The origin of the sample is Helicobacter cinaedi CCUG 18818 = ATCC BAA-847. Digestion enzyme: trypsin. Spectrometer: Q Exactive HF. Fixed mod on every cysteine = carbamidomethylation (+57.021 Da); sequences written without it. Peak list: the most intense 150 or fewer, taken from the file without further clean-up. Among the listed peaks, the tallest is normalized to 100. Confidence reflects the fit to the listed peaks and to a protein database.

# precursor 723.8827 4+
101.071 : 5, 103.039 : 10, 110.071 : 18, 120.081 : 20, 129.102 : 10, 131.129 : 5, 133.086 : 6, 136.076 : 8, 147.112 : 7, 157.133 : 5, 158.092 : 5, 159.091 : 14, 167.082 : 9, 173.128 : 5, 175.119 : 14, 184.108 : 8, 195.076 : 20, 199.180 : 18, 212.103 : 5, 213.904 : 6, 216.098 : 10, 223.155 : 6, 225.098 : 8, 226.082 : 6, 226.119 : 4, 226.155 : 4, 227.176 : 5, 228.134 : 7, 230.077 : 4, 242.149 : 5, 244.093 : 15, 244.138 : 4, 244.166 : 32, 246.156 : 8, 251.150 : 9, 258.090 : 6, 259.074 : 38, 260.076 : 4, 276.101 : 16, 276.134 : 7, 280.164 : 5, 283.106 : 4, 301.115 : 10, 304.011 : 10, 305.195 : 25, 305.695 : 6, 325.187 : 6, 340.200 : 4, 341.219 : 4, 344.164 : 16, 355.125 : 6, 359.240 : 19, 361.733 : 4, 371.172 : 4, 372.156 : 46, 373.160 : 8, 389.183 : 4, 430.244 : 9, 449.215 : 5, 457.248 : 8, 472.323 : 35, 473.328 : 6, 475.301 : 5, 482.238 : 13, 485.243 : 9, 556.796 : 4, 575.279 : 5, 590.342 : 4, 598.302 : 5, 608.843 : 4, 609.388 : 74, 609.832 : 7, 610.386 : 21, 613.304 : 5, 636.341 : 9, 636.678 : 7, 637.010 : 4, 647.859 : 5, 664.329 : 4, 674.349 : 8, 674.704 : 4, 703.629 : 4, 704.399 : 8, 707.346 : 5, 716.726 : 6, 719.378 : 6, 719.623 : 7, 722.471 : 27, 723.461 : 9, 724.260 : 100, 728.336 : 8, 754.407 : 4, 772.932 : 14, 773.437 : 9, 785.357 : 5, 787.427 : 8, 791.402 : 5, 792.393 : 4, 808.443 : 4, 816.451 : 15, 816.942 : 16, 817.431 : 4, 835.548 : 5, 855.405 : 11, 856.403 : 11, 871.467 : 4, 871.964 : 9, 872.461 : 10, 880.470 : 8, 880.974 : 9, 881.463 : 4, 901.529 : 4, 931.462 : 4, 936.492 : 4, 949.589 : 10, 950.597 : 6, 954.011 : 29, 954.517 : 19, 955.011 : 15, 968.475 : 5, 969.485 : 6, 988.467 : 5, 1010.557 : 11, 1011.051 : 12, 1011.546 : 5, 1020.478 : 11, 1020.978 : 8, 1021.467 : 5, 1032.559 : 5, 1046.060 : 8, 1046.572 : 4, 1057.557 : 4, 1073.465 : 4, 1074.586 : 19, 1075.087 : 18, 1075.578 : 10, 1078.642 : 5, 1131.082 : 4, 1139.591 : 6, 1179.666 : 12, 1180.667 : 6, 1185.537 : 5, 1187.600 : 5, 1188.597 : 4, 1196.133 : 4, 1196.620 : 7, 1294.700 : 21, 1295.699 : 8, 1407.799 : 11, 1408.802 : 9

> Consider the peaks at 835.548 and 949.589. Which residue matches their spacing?
Gap of 114.041 observed, consistent with residue mass 114.043 for asparagine (N).

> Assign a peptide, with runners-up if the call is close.
QM(+15.99)LINEGAIFQSHLDTENLIHLIAR
Confidence in the match: secure, 99%

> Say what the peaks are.
175.12: y1
246.16: y2
359.24: y3
472.32: y4
609.39: y5
305.20: y5^2
361.73: y6^2
835.55: y7
949.59: y8
475.30: y8^2
1078.64: y9
1179.67: y10
590.34: y10^2
1294.70: y11
647.86: y11^2
1407.80: y12
704.40: y12^2
772.93: y13^2
816.45: y14^2
880.47: y15^2
954.01: y16^2
636.34: y16^3
1010.56: y17^2
1046.06: y18^2
1074.59: y19^2
716.73: y19^3
1196.13: y21^2
276.10: b2
389.18: b3
158.09: y1-NH3
871.47: y15-H2O^2
871.96: y15-NH3^2
1187.60: y21-NH3^2
212.10: b2-CH4SO
258.09: b2-H2O
259.07: b2-NH3
325.19: b3-CH4SO
371.17: b3-H2O
372.16: b3-NH3
485.24: b4-NH3
598.30: b5-H2O
728.34: b6-NH3
785.36: b7-NH3
855.41: b8-H2O
968.48: b9-H2O
969.49: b9-NH3
791.40: b14-NH3^2
1020.48: b18-H2O^2
101.07: a1
719.38: prec-H2O^4
719.62: prec-NH3^4
199.18: internal LI-CO
216.10: internal QS
223.16: internal HL-CO
225.10: internal SH
226.08: internal NE-H2O
227.18: internal LI
228.13: internal IN
242.15: internal GAI
244.09: internal NE
251.15: internal HL
276.13: internal FQ
283.11: internal NEG-H2O
301.12: internal NEG
341.22: internal LIN
110.07: immonium H
120.08: immonium F
260.08: b2-NH3 isotope
305.70: y5^2 isotope
373.16: b3-NH3 isotope
473.33: y4 isotope
610.39: y5 isotope
636.68: y16^3 isotope
637.01: y16^3 2nd isotope
773.44: y13^2 isotope
856.40: b8-H2O isotope
872.46: y15-NH3^2 isotope
880.97: y15^2 isotope
950.60: y8 isotope
954.52: y16^2 isotope
955.01: y16^2 2nd isotope
1011.05: y17^2 isotope
1011.55: y17^2 2nd isotope
1020.98: b18-H2O^2 isotope
1075.09: y19^2 isotope
1180.67: y10 isotope
1295.70: y11 isotope
1408.80: y12 isotope